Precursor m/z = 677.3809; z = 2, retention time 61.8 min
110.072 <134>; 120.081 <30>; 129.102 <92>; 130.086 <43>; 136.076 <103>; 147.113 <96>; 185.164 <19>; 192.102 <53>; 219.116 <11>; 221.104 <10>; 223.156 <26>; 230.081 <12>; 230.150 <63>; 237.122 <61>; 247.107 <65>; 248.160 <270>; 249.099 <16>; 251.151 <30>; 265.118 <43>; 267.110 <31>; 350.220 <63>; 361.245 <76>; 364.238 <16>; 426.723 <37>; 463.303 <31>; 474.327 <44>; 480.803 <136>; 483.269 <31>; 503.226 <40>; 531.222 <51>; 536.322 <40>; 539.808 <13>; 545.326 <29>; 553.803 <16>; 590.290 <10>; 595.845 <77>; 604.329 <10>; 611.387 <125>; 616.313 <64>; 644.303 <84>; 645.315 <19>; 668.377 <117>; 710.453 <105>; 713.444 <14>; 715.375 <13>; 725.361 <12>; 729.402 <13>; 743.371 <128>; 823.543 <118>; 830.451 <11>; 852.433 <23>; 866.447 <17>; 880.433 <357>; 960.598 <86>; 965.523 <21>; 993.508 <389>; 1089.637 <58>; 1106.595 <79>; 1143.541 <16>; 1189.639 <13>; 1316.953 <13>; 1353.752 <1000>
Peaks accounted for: {"imm H": 110.072, "y1-18": 129.102, "y1-17": 130.086, "imm Y": 136.076, "y1": 147.113, "int(HL-28)": 223.156, "y2-18": 230.150, "a2": 237.122, "b2-18": 247.107, "y2": 248.160, "int(EH-18)": 249.099, "int(HL)": 251.151, "b2": 265.118, "int(EH)": 267.110, "int(HLV)": 350.220, "y3": 361.245, "int(LVHL)": 463.303, "y4": 474.327, "y8(2+)": 480.803, "a4": 503.226, "b4": 531.222, "y9-18(2+)": 536.322, "y9(2+)": 545.326, "b9(2+)": 553.803, "y10(2+)": 595.845, "b10(2+)": 604.329, "y5": 611.387, "a5": 616.313, "b5": 644.303, "precursor-18(2+)": 668.377, "y6": 710.453, "a6": 715.375, "b6-18": 725.361, "b6": 743.371, "y7": 823.543, "a7": 852.433, "b7": 880.433, "y8": 960.598, "a8": 965.523, "b8": 993.508, "y9": 1089.637, "b9": 1106.595, "b10-18": 1189.639, "precursor": 1353.752}
Candidates, best first:
* YTEHLVHLITK: 0.99
Modified residues: none; Elemental formula: C63H100N16O17; Calculated mass: 1352.7452 Da; Share of listed intensity explained: 93%; Cleavages seen: 10 of 10; From protein: MIP05510p (CG12973, Q9VP43); Protein positions: 456-466

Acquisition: Sampled organism(s): Drosophila melanogaster. Recorded for this sample: strain: w1118; material: sperm from seminal vesicles; time: 7 days old; medium: cornmeal medium. The peptides result from digestion with trypsin. Acquisition was done on Q Exactive.